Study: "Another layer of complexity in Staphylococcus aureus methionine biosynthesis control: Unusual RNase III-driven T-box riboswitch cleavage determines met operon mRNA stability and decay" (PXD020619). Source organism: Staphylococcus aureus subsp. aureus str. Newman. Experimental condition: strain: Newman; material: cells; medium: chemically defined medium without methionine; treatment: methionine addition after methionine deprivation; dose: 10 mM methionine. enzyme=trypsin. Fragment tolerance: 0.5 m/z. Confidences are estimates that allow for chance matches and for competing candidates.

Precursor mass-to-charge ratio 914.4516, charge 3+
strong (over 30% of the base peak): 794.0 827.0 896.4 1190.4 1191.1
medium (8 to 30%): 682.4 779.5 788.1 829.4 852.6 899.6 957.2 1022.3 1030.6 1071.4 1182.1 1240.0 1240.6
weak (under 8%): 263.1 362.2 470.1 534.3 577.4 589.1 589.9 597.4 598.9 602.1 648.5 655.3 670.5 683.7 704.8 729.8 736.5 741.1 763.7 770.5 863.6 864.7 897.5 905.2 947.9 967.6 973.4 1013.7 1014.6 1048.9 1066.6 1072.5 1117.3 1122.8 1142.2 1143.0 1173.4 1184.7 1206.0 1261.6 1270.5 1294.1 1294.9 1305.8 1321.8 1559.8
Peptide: VYVPNDDEGR(+10.01)TTTVIGNAFPDSEVK(+8.01) (prob. 99%)
PTMs: a heavy SILAC label on R10 and a heavy SILAC label on K25
Molecular formula: C106[13C]12H183N25[15N]6O43
Calculated mass: 2740.3311 Da
Error: +0.7 ppm
Backbone bonds with an ion: 11 of 24
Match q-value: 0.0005
Protein: DNA-directed RNA polymerase subunit beta (rpoB, A6QEJ4)
Protein's organism: Staphylococcus aureus
Neutral mass: 2740.333 Da
Annotated peaks:
y6 682.4
y7 829.4
y9 1014.6
y10 1071.4
y11 1184.7
y15 2+ 794.0
y21 2+ 1142.2
y22 2+ 1190.4
y23 2+ 1240.0
y24 2+ 1321.8
b2 263.1
b3 362.2
b14 2+ 779.5
b16 2+ 864.7
b18 2+ 957.2
b19 2+ 1030.6
b24 2+ 1294.1
y17-H2O 2+ 896.4
y22-H2O 3+ 788.1
b14-H2O 2+ 770.5
b15-H2O 2+ 827.0
b19-NH3 2+ 1022.3
y10 isotope 1072.5